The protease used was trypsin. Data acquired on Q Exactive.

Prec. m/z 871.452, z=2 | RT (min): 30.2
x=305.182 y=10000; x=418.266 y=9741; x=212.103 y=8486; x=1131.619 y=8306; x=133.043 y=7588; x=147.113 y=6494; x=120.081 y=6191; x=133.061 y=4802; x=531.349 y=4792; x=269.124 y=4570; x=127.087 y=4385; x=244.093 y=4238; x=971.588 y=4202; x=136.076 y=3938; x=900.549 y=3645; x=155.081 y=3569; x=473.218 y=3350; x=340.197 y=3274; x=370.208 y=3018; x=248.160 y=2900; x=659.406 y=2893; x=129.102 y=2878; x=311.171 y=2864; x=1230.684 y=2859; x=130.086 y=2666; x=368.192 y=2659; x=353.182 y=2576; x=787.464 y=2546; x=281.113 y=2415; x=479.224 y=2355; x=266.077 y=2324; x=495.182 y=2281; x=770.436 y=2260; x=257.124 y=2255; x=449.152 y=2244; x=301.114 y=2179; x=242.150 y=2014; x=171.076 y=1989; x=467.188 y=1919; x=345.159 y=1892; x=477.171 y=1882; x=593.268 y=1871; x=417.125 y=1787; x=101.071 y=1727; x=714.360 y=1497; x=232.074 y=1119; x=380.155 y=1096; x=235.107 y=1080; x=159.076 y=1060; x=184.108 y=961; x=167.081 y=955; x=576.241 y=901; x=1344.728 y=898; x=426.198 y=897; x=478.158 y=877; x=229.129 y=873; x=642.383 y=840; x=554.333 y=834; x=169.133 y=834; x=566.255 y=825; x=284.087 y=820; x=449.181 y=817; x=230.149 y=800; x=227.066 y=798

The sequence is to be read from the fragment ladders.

In neutral form, the 2+ precursor at m/z 871.452 has a mass of 1740.889 Da.

From a start of water plus a proton (19.018), the y ions read from the C-terminal end:
y1 147.113: +128.095 = K
y2 248.160: +101.047 = T
y3 305.182: +57.022 = G
y4 418.266: +113.084 = L/I
y5 531.349: +113.083 = L/I
y6 659.406: +128.057 = Q
y7 787.464: +128.058 = Q
y8 900.549: +113.085 = L/I
y9 971.588: +71.039 = A
y10 1131.619: +160.031 = C(+57.02)
y11 1230.684: +99.065 = V
y12 1344.728: +114.044 = N
MH+ minus the last y ion: 397.17 = unidentified residues

b ions in order from the N-terminus, measured from a proton (1.007):
b2 244.093: +243.086 = a mass that would fit D + Q, or E + N, or G + W
b3 301.114: +57.021 = G

From b 301.114, y 1344.728 and the neutral mass: 97.06 = P

These singly charged ions give only part of the sequence: (243.086 Da)GPNVC(+57.02)ALQQLLGTK. L is written for L/I.

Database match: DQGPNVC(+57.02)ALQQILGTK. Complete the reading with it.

243.086: DQ, 243.086 by calculation
Whole peptide: calculated 1740.883 Da, measured 1740.889.

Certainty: very strong
Ion assignments:
Q immonium 101.071
int GP-28 127.087
y1-18 129.102
y1-17 130.086
C(cam) immonium 133.043
y1 147.113
int GP 155.081
int GT 159.076
int PN-28 184.108
int PN 212.103
b2-17 227.066
int QQ-28 229.129
y2-18 230.149
int C(+57.02)A 232.074
int LQ 242.150
b2 244.093
y2 248.160
int QQ 257.124
int GPN 269.124
b3-17 284.087
b3 301.114
y3 305.182
int PNV 311.171
int C(+57.02)AL 345.159
int GPNV 368.192
int LQQ 370.208
b4-18 380.155
y4 418.266
int C(+57.02)ALQ 473.218
b5-17 495.182
y5 531.349
b6-18 593.268
y6-17 642.383
y6 659.406
y7-17 770.436
y7 787.464
y8 900.549
y9 971.588
y10 1131.619
y11 1230.684
y12 1344.728